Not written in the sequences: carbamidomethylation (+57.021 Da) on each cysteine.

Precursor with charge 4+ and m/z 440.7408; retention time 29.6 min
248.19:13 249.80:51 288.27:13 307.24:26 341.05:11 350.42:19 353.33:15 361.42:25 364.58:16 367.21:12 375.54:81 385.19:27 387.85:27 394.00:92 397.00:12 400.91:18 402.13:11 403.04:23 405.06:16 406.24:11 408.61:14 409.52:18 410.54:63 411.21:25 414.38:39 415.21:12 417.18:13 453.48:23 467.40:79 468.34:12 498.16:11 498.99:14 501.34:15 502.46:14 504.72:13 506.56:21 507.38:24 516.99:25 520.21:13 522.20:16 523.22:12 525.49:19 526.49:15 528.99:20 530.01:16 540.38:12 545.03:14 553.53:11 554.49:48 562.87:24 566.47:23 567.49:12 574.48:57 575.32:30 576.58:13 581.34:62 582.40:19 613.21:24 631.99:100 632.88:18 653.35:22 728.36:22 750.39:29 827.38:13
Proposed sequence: VSTRHPAAIVDDLHTK (firm, 99%)
Theoretical neutral mass: 1758.9377 Da
Precursor error: -2.0 ppm
Intensity explained: 53%
Cleavages seen: 11 of 15
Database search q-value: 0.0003
From protein: Bridge-like lipid transfer protein family member 1 (Bltp1, A2AAE1)
Position in protein: 1648-1663
Protein's organism: Mus musculus
Residues the ladder does not order: S2-T3, R4-H5, P6-A7, T15-K16
Peaks accounted for:
631.99,b12++
394.00,y11+++
375.54,b7++
467.40,b9++
410.54,b8++
581.34,b5
574.48,b11++
249.80,y4++
554.49,y15+++
414.38,y7++
385.19,y3
516.99,b10++
613.21,y5
728.36,y6
506.56,y9++
582.40,b5 M+1
288.27,b3
248.19,y2
827.38,y7
498.16,y4

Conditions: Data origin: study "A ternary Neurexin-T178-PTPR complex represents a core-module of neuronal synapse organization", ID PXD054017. Species listed for the study: Mus musculus and Rattus norvegicus. The sample: material: brain membrane fraction; genotype: NRX3 knockout; treatment: affinity purification with anti-NRX3; method: Orbitrap Elite, CID top10. Protease used: trypsin. Fragmentation method: CID. Expect fragment mass errors of up to 0.5 m/z.